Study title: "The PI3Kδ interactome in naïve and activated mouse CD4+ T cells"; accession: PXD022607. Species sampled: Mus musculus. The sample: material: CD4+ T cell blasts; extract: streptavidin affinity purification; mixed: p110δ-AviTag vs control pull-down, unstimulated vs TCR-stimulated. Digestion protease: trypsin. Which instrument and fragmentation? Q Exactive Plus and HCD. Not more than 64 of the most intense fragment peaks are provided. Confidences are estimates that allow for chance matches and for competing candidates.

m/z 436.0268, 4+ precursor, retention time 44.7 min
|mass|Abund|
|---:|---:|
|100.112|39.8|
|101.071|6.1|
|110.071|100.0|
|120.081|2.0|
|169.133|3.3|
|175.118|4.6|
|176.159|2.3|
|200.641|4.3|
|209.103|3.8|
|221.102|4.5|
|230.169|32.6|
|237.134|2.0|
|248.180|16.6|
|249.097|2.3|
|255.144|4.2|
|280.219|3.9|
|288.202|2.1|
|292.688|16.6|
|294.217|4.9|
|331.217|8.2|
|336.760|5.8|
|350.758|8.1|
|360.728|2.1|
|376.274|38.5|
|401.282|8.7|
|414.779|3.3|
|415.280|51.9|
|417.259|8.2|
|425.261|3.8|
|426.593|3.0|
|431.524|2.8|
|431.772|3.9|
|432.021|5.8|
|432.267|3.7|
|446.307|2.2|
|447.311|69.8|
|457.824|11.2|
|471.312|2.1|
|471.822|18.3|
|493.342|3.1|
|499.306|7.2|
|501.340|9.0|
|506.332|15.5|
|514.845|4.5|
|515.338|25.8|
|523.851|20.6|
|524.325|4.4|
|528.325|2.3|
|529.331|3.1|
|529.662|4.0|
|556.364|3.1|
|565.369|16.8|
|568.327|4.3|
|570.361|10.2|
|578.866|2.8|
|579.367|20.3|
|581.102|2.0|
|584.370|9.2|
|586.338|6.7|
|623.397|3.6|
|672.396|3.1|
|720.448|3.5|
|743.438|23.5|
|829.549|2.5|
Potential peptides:
* (+229.16)-K(+229.16)IEISQHAK(+229.16) | almost certain, 99%
Modified residues: a TMT 6/10/11-plex tag on the N-terminus, a TMT 6/10/11-plex tag on K1 and a TMT 6/10/11-plex tag on K9
Monoisotopic mass: 1740.0866 Da
Precursor mass error: -4.9 ppm
Bond coverage: 8 of 8
Organism: Mus musculus
Order not fixed by the main ion series: none
Fragment matches: imm. Q = 101.071, imm. H = 110.071, int(HA) = 209.103, cleaved tag = 230.169, y3²⁺ = 292.688, b1²⁺ = 294.217, b2²⁺ = 350.758, y1 = 376.274, b3²⁺ = 415.280, precursor-H2O⁴⁺ = 431.524, precursor-NH3⁴⁺ = 431.772, precursor-NH3⁴⁺ iso1 = 432.021, b7³⁺ = 432.267, y2 = 447.311, b4²⁺ = 471.822, b5-H2O²⁺ = 506.332, b5²⁺ = 515.338, b6-H2O²⁺ = 570.361, b6²⁺ = 579.367, y3 = 584.370, b3 = 829.549